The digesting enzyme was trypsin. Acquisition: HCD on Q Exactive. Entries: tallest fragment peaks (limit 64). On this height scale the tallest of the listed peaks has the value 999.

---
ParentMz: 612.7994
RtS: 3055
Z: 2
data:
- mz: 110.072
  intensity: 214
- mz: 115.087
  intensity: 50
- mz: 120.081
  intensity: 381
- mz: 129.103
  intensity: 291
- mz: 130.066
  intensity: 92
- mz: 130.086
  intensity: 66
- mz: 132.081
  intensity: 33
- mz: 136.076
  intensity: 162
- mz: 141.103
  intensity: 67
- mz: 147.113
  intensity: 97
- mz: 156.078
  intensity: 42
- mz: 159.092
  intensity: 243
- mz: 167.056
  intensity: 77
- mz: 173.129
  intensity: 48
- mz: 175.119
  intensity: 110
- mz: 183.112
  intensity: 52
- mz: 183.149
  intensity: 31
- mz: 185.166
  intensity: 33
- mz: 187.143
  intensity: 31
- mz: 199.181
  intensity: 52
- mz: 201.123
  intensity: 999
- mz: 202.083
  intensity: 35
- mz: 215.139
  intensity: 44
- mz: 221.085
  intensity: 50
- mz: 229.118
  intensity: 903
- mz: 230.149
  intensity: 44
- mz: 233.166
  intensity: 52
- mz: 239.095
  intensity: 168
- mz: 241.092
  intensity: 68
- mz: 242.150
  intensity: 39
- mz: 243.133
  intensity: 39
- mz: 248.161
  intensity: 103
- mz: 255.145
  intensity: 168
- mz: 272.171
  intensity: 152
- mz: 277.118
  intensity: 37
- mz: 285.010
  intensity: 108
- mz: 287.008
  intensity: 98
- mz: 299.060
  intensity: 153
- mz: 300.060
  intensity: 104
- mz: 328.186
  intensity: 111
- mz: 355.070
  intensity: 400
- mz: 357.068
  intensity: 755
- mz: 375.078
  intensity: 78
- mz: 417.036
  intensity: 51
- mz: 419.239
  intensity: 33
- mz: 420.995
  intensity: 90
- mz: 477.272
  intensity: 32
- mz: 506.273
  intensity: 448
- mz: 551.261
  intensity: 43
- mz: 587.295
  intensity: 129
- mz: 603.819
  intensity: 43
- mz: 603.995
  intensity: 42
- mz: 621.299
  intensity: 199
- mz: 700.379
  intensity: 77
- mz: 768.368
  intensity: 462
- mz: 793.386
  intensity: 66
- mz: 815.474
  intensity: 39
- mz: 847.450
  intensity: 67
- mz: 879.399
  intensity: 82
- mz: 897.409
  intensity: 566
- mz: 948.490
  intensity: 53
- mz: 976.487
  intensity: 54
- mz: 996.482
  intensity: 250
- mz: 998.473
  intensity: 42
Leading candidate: DLVEFDSFPR
Match confidence: very high
Chemical formula: C56H81N13O18
Monoisotopic mass: 1223.5823 Da
Mass error: +1.6 ppm
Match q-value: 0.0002
Precursor neutral mass: 1223.584 Da
Stretches of unproven order: D1-L2
Interpreted peaks:
* 201.123 = a2
* 229.118 = b2
* 897.409 = y7
* 768.368 = y6
* 506.273 = y4
* 120.081 = imm(F)
* 996.482 = y8
* 621.299 = y5
* 255.145 = y2-NH3
* 272.171 = y2
* 328.186 = b3
* 175.119 = y1
* 879.399 = y7-H2O
* 277.118 = int EF
* 419.239 = y3